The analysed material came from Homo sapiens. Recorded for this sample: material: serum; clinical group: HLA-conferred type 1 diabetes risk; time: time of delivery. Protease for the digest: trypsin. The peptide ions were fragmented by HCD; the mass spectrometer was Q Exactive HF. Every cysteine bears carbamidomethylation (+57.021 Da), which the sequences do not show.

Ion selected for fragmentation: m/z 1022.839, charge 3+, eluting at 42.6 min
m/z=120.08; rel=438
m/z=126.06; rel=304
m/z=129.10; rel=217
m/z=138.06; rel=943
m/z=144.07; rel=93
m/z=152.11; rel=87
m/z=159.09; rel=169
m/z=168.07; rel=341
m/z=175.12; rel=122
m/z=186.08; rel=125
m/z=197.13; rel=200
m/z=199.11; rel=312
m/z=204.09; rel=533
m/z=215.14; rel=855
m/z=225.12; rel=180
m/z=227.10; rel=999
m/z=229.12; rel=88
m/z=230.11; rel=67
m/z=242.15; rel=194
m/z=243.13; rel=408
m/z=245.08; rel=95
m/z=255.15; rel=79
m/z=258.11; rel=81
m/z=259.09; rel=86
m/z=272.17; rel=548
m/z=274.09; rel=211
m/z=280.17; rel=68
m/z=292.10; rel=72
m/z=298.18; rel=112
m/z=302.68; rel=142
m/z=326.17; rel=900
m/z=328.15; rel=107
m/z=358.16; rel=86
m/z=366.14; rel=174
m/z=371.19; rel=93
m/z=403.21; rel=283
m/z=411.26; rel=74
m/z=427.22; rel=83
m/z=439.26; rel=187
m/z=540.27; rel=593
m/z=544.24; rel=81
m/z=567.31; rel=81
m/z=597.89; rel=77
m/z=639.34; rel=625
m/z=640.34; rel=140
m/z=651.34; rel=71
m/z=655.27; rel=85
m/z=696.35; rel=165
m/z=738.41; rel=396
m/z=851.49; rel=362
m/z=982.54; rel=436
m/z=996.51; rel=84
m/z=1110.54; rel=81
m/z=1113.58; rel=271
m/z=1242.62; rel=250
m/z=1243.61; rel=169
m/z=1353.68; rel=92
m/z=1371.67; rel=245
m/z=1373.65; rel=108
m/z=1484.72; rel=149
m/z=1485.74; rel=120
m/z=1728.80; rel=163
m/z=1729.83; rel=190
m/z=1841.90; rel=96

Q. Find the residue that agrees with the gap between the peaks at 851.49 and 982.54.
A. The step is 131.05; methionine (M) has residue mass 131.04 and matches it.

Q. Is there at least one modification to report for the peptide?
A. No, none to report.

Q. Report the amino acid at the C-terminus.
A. Arginine, symbol R.

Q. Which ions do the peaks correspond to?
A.
m/z 175.12: y1
m/z 272.17: y2
m/z 403.21: y3
m/z 540.27: y4
m/z 639.34: y5
m/z 738.41: y6
m/z 851.49: y7
m/z 982.54: y8
m/z 1113.58: y9
m/z 1242.62: y10
m/z 1371.67: y11
m/z 1728.80: y14
m/z 1841.90: y15
m/z 243.13: b2
m/z 255.15: y2-NH3
m/z 225.12: b2-H2O
m/z 326.17: b3-H2O
m/z 651.34: b6-H2O
m/z 215.14: a2
m/z 199.11: int. TP
m/z 227.10: int. PE
m/z 229.12: int. EV
m/z 230.11: int. QE-CO
m/z 242.15: int. LQ
m/z 245.08: int. DE
m/z 258.11: int. QE
m/z 259.09: int. EE
m/z 328.15: int. TPE
m/z 358.16: int. LDE
m/z 371.19: int. LQE
m/z 427.22: int. TPEV
m/z 439.26: int. PEVL
m/z 567.31: int. PEVLQ
m/z 159.09: imm(W)

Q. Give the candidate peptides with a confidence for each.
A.
  ELTPEVLQEWLDELEEMMLVVHMPR - 99%